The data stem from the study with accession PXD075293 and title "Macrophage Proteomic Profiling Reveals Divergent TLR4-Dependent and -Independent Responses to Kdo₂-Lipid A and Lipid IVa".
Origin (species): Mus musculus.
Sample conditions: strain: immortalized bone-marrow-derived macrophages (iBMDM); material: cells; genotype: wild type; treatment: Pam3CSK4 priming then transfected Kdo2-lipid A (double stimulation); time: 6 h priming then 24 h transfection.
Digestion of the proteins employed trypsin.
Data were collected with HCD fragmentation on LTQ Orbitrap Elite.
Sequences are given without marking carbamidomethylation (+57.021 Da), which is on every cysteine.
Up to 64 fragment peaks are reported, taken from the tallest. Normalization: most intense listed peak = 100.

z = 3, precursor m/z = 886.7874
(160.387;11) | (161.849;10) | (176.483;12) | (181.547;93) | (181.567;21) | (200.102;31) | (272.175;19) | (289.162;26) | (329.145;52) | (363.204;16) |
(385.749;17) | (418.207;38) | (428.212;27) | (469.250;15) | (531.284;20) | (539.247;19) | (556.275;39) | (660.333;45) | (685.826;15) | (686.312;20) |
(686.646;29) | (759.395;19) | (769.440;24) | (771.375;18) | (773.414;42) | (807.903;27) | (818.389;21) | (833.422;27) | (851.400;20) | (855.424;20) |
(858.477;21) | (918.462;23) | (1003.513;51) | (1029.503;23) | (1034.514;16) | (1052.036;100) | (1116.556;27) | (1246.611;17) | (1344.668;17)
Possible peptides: {"AQEVQPPPAPEAVVESQQLEIENR": 0.99}
Modified residues: none; Elemental formula: C114H184N32O41; Monoisotopic mass: 2657.3297 Da; Error: +4.0 ppm; Matched intensity: 53%; Backbone bonds with an ion: 13 of 23; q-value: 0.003; Source protein: Signal transducer and activator of transcription 2 (Stat2, Q9WVL2); Protein positions: 124-147
Fragment annotation:
(160.387;11) n/a | (161.849;10) n/a | (176.483;12) n/a | (181.547;93) n/a | (181.567;21) n/a | (200.102;31) b_2 | (272.175;19) n/a | (289.162;26) y_2 | (329.145;52) b_3 | (363.204;16) int(PPPA) |
(385.749;17) n/a | (418.207;38) y_3 | (428.212;27) b_4 | (469.250;15) n/a | (531.284;20) y_4 | (539.247;19) b_5-NH3 | (556.275;39) b_5 | (660.333;45) y_5 | (685.826;15) n/a | (686.312;20) n/a |
(686.646;29) n/a | (759.395;19) n/a | (769.440;24) n/a | (771.375;18) n/a | (773.414;42) y_6 | (807.903;27) n/a | (818.389;21) n/a | (833.422;27) n/a | (851.400;20) n/a | (855.424;20) n/a |
(858.477;21) n/a | (918.462;23) b_9 | (1003.513;51) y_18²⁺ | (1029.503;23) n/a | (1034.514;16) n/a | (1052.036;100) y_19²⁺ | (1116.556;27) y_9 | (1246.611;17) n/a | (1344.668;17) y_11